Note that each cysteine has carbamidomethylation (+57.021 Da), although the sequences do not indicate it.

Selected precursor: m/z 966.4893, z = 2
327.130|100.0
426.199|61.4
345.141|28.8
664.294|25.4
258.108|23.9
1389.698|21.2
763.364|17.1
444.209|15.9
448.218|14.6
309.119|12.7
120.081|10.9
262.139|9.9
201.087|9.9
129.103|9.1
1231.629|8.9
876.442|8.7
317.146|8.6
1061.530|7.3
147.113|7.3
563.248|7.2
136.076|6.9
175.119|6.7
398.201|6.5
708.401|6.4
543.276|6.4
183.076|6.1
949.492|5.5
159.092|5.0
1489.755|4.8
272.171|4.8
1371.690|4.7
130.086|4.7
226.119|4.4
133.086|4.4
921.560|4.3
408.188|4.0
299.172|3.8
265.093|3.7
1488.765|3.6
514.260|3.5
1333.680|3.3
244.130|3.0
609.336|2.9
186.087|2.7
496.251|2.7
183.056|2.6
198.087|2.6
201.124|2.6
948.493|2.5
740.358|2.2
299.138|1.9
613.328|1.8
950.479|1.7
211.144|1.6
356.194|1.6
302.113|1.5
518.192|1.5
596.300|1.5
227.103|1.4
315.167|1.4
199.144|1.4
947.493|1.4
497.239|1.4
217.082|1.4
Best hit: (fo)-TAGSVVGTGLNALVTDWDK
Confidence: probable
Error: +0.2 ppm
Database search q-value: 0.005
Measured neutral mass: 1930.964 Da
Residues whose order the peaks leave open: T1-A2, G7-T8, G9-L10
Peaks accounted for:
y1-H2O: 129.103
y1-NH3: 130.086
y1: 147.113
Imm-W: 159.092
b2-H2O: 183.076
NA internal: 186.087
VV internal: 199.144
b2: 201.087
VT internal: 201.124
TD internal: 217.082
y2-H2O: 244.130
b3: 258.108
y2: 262.139
LNA internal: 299.172
DW internal: 302.113
AGSV internal: 315.167
a4: 317.146
b4-H2O: 327.130
b4: 345.141
GLNA internal: 356.194
b5-H2O: 426.199
b5: 444.209
y3: 448.218
TDWD internal: 518.192
b6: 543.276
y4: 563.248
y5: 664.294
b9-H2O: 740.358
y6: 763.364
y7: 876.442
y8: 947.493
y9: 1061.530
y11: 1231.629
y13-H2O: 1371.690
y13: 1389.698
y14: 1488.765

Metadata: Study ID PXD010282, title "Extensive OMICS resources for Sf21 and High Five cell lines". Species in the dataset: Spodoptera frugiperda and Trichoplusia ni. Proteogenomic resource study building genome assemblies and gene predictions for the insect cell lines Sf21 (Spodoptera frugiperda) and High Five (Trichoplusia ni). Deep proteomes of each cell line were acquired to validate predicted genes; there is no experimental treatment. Recorded for this sample: strain: Sf21; material: cells; extract: tryptic peptides, high pH reversed-phase prefractionated; method: MaxQuant Andromeda peak list, HCD FTMS. The peptides come from proteins digested with trypsin. Where isotope peaks gave a fragment's charge, it was converted to its singly charged m/z.